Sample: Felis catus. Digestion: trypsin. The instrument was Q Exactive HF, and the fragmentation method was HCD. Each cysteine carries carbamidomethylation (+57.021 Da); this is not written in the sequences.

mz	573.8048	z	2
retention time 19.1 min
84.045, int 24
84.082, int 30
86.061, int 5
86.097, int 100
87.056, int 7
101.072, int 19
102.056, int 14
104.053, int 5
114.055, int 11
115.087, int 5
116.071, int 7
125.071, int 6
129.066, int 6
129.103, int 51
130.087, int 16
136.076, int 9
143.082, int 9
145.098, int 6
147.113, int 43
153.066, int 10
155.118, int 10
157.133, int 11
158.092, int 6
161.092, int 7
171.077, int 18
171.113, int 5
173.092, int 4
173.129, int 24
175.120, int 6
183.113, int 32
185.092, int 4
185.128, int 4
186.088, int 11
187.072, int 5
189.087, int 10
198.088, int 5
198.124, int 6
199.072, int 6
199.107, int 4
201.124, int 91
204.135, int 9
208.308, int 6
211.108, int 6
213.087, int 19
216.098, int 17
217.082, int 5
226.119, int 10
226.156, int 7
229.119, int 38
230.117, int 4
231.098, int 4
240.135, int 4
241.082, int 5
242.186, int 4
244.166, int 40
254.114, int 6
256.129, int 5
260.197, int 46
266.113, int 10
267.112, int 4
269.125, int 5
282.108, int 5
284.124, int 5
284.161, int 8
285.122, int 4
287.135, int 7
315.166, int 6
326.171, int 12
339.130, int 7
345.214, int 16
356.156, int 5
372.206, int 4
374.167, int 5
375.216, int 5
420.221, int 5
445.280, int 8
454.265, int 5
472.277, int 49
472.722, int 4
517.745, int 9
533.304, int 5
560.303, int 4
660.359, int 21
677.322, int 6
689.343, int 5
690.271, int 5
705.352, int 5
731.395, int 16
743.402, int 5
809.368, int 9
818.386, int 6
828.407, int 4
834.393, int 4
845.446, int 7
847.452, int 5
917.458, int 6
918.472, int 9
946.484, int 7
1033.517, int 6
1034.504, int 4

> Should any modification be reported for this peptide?
No modifications to list.

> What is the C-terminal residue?
Lysine (K).

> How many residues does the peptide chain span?
11 residues in total.

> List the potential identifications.
LSTNASTPDLK
Est. probability: 99%

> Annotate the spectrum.
ion	m/z
y1	147.113
y2	260.197
y4	472.277
y6	660.359
y7	731.395
y9	946.484
y10	1033.517
b2	201.124
y1-H2O	129.103
y1-NH3	130.087
y2-H2O	242.186
y4-H2O	454.265
y8-NH3	828.407
b2-H2O	183.113
b3-H2O	284.161
a2	173.129
int TNA-H2O	269.125
int TNA	287.135
int PDL	326.171
int STNA	374.167
imm. K-NH3	84.082
imm. L/I	86.097
imm. N	87.056
Probably mixed in: ALQEGDLASSR, 2+, precursor 573.80. Ions: y1 175.120, b2 185.128, y4 420.221, y5 533.304, y7 705.352, y8 834.393